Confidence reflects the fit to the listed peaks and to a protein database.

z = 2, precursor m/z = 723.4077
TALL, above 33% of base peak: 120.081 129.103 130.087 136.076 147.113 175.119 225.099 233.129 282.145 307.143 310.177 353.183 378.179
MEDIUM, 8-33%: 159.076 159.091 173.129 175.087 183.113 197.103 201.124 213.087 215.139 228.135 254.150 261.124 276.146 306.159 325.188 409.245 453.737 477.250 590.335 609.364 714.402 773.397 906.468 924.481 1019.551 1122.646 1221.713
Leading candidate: HSVGTELLSLVYK [0.99]
Modifications: none | Theoretical neutral mass: 1444.7926 Da | Intensity explained: 56% | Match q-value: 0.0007 | From protein: DNA-dependent protein kinase catalytic subunit (PRKDC, P78527) | Residues: 1477-1489 | Neutral mass: 1444.801 Da | Order not shown by the fragments: H1-S2, G4-L8
Fragment assignments:
129.103  y(1)-H2O
225.099  b(2)
147.113  y(1)
310.177  y(2)
136.076  immonium Y
130.087  y(1)-NH3
183.113  int(LS-H2O)
906.468  b(9)-H2O
201.124  int(LS)
714.402  parent-H2O²⁺
409.245  y(3)
1019.551  b(10)-H2O
1221.713  y(11)
453.737  b(9)-H2O²⁺
306.159  b(3)-H2O
159.076  int(GT)
197.103  a(2)
173.129  int(LS-CO)
609.364  y(5)
1122.646  y(10)
924.481  b(9)

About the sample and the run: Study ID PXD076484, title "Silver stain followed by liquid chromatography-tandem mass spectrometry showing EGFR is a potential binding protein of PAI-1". In terms of species, the sample is from Homo sapiens. Experimental condition: strain: Panc-1; material: pancreatic ductal adenocarcinoma cells; treatment: pull-down with bait Flag-PAI-1; extract: anti-Flag immunoprecipitate. The protease used was trypsin. Data were collected with HCD fragmentation on Q Exactive Plus.